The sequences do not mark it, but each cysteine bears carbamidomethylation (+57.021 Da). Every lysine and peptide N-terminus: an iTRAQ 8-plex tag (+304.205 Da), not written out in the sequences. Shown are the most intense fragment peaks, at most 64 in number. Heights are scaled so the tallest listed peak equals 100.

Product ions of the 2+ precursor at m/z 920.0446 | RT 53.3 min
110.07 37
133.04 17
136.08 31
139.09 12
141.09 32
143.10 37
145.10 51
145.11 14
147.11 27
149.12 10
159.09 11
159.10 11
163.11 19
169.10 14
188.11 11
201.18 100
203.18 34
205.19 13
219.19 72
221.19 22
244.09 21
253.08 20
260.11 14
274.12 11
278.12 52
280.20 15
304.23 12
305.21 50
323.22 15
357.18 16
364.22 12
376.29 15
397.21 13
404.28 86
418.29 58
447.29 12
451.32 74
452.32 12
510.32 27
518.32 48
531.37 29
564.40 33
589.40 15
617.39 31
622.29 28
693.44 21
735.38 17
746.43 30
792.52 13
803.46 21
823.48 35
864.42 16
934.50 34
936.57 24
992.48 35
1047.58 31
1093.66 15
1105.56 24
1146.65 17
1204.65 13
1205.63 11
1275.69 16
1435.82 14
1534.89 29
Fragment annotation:
m/z 404.28: b1
m/z 451.32: y1
m/z 518.32: b2
m/z 934.50: b6
m/z 564.40: y2
m/z 617.39: b3
m/z 1047.58: b7
m/z 746.43: b4
m/z 803.46: b5
m/z 693.44: y3
m/z 1146.65: b8
m/z 1275.69: b9
m/z 376.29: a1
m/z 589.40: a3
m/z 1093.66: y7
m/z 1435.82: y10
m/z 792.52: y4
Potential peptides:
* VNVEGMLVELK (confidence 0.99)
Molecular formula: C68[13C]14H143N19[15N]2O23S
Monoisotopic mass: 1838.0797 Da
Precursor error: -2.7 ppm
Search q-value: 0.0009
Protein match: PAT complex subunit CCDC47 (C7M84_005331, A0A3R7M9Z8)
Measured neutral mass: 1838.075 Da
Order not shown by the fragments: none

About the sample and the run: The material is from Penaeus vannamei. Digestion of the proteins employed trypsin. The instrument used was Q Exactive HF.